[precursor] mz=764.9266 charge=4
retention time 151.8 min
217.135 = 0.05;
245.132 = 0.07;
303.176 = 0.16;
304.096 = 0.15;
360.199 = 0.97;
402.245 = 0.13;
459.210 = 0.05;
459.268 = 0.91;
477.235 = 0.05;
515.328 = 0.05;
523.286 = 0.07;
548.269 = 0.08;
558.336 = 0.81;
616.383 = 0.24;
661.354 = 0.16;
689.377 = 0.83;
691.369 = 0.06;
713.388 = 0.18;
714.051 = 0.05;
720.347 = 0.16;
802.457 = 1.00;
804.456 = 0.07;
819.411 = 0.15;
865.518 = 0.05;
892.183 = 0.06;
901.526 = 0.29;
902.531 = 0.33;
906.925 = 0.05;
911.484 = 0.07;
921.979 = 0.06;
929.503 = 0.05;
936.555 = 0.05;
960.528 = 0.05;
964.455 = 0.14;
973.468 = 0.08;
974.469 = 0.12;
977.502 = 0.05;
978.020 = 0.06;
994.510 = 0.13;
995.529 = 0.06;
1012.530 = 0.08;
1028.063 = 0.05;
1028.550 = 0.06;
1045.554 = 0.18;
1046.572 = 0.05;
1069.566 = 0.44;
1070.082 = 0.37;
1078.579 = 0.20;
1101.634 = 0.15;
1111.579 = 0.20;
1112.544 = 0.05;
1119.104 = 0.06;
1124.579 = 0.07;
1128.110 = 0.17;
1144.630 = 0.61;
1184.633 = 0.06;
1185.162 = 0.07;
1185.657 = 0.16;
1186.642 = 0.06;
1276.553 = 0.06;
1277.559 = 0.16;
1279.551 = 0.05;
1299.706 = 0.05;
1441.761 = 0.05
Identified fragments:
y3 +AGR	303.176
y4 +G	360.199
y5 +V	459.268
y6 +V	558.336
y7 +M	689.377
y8 +I	802.457
y9 +V	901.526
y11 +VT	1101.634
b4	477.235
b5 +A	548.269
b6 +L	661.354
b9 +IDR	1045.554
b9^2	523.286
b10 +V	1144.630
b13 +PEA	1441.761
b17^2	921.979
b19^2 +IV	1028.063
b20^2 +T	1078.579
b21^2 +V	1128.110
b24^2 +IMV	1299.706
b9-NH3	1028.550
b20-H2O^2	1069.566
b21-H2O^2	1119.104
int(IM-CO)	217.135
int(IM)	245.132
y9 isotope	902.531
Match: AIYEALIDRVPEASKDAIVTVIMVVGAGR
How sure: 99%
Lower-ranked matches: none
Modified residues: none
Formula: C136H230N36O41S
Theoretical neutral mass: 3055.6740 Da
Error: +1.1 ppm
Explained intensity: 68%
Bonds covered: 16 of 28
Protein match: Protein arginine N-methyltransferase (NEMVEDRAFT_v1g166119, A7S3Y9)
Species: Nematostella vectensis
Precursor neutral mass: 3055.677 Da
Residues whose order the peaks leave open: A1-E4, I7-R9, P11-A13, S14-A17, A27-R29

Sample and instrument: The biological source of the sample is Nematostella vectensis. Proteolysis was carried out with trypsin. Acquired on Q Exactive with HCD.